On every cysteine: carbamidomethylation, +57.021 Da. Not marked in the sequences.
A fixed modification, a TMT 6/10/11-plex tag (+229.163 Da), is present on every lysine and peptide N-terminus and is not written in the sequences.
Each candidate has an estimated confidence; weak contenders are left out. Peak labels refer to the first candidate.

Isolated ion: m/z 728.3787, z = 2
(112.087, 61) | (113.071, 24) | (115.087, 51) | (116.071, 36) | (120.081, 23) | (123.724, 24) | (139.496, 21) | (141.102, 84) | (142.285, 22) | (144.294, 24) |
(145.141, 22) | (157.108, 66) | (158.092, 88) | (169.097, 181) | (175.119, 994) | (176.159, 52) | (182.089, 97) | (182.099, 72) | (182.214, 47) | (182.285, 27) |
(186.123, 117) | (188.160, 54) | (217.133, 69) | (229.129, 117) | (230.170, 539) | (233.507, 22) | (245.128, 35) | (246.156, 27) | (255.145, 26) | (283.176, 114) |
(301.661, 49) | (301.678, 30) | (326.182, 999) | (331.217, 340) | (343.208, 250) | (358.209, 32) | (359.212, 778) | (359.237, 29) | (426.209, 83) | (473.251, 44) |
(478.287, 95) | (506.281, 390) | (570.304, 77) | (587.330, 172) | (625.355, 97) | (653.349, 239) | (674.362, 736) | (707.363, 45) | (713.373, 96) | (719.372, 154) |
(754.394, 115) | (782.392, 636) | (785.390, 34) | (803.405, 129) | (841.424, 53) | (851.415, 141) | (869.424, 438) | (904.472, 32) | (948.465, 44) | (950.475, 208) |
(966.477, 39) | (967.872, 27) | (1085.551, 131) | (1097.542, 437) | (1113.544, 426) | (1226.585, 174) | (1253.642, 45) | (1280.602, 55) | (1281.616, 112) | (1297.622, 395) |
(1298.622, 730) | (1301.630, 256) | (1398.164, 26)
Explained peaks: 112.087 imm(R-NH3) | 120.081 imm(F) | 141.102 PA-CO internal | 157.108 y(1)-H2O | 158.092 y(1)-NH3 | 169.097 PA internal | 175.119 y(1) | 217.133 PF-CO internal | 229.129 y(2)-NH3 | 230.170 whole tag | 245.128 PF internal | 246.156 y(2) | 326.182 y(3)-NH3 | 331.217 a(1) | 343.208 y(3) | 359.212 b(1) | 473.251 y(4)-NH3 | 478.287 a(2) | 506.281 b(2) | 570.304 y(5)-NH3 | 587.330 y(5) | 625.355 a(3) | 653.349 b(3) | 674.362 y(6) | 719.372 precursor-H2O²⁺ | 754.394 a(4) | 782.392 b(4) | 785.390 y(7)-H2O | 803.405 y(7) | 841.424 a(5) | 851.415 b(5)-H2O | 869.424 b(5) | 948.465 b(6)-H2O | 950.475 y(8) | 966.477 b(6) | 1085.551 a(7) | 1097.542 y(9) | 1113.544 b(7)
Sequences that fit:
#1 EFFESPFPAR | 99%
Molecular formula: C67[13C]4H99N14[15N]O18
Monoisotopic mass: 1454.7397 Da
Cleavages seen: 9 of 9
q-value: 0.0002
Stretches of unproven order: none

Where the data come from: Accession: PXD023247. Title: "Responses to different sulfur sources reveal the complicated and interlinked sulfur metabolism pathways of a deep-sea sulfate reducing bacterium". The sample was obtained from Oceanidesulfovibrio marinus. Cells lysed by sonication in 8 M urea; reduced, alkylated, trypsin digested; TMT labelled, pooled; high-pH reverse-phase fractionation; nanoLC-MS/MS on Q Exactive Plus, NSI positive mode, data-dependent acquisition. Conditions of this sample: run type: fraction series; strain: CS1; material: cells. The digesting enzyme was trypsin. Fragmentation was carried out by HCD, with Q Exactive Plus as the instrument.